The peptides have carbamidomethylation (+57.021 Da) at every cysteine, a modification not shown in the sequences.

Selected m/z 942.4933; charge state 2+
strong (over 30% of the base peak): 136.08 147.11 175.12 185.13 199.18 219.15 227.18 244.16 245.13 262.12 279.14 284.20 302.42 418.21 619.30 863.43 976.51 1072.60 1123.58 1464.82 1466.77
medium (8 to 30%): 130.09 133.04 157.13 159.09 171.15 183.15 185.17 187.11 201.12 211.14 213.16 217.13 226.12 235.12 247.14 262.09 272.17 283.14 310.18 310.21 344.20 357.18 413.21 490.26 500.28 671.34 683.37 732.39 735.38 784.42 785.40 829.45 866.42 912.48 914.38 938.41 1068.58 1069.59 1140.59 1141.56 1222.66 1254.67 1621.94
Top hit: FNK[Formyl]PFVFLMIEQNTK [90%]
Mods: formylation on K3
Formula: C89H134N20O23S
Calculated mass: 1882.9651 Da
Matched intensity: 35%
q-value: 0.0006
Source protein: Alpha-1-antitrypsin (SERPINA1, P01009)
Measured neutral mass: 1882.972 Da
Order not fixed by the main ion series: F1-N2, P4-F5, Q12-T14
Peak labels: 130.09 -> y_1-17, 147.11 -> y_1, 262.12 -> b_2, 344.20 -> y_3-18, 418.21 -> b_3, 490.26 -> y_4, 500.28 -> internal K[Formyl]PFV, 619.30 -> y_5, 732.39 -> y_6, 735.38 -> internal PFVFLM, 863.43 -> y_7, 976.51 -> y_8, 1123.58 -> y_9, 1222.66 -> y_10, 1466.77 -> y_12

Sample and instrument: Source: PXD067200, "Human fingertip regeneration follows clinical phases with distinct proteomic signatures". Sample: Homo sapiens. The sample: material: wound fluid; clinical group: fingertip amputation wound; treatment: silicone finger cap. Protease: trypsin. Data acquired on Q Exactive HF.